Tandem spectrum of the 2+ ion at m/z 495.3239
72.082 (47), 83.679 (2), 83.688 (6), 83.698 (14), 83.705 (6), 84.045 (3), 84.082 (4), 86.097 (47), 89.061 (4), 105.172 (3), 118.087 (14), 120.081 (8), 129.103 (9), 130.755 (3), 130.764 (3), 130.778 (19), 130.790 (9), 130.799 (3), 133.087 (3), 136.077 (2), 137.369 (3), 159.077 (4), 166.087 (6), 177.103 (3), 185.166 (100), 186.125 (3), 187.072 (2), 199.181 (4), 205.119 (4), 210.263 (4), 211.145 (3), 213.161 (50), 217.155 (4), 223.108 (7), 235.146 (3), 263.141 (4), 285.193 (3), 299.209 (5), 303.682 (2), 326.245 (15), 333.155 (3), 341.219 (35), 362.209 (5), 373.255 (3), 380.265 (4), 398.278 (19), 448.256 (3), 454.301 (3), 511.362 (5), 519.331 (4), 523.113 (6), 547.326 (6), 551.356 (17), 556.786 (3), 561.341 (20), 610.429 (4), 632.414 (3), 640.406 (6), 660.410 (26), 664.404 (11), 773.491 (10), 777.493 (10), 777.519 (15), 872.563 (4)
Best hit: VLLGKVYVV
Estimated confidence: 0.99
Elemental formula: C49H84N10O11 | Calculated monoisotopic mass: 988.6321 Da | Error: +1.2 ppm | Matched intensity: 56% | Bond coverage: 6 of 8 | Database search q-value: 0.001 | From protein: Kelch-like protein 24 (KLHL24, Q6TFL4) | Taxon: Homo sapiens | Measured neutral mass: 988.633 Da | Stretches of unproven order: V1-L2, G4-K5
Assigned peaks:
118.087 y1
217.155 y2
664.404 y6
777.493 y7
213.161 b2
326.245 b3
511.362 b5
610.429 b6
773.491 b7
872.563 b8
362.209 y3-18
185.166 a2
186.125 internal GK
235.146 internal VY-28
263.141 internal VY
285.193 internal GKV
299.209 internal LGK
398.278 internal LGKV
448.256 internal GKVY
72.082 V immonium
84.082 K-17 immonium
86.097 L/I immonium
136.077 Y immonium

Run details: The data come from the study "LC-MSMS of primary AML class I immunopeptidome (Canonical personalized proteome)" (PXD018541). The sample was taken from Homo sapiens. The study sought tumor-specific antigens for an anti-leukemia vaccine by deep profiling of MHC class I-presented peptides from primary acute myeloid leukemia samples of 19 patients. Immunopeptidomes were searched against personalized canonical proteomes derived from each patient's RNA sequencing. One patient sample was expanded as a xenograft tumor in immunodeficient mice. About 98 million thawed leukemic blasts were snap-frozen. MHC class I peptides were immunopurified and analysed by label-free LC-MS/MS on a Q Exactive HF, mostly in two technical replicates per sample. Was there a digestion step? No, the peptides were measured without protease treatment. Run on Q Exactive HF.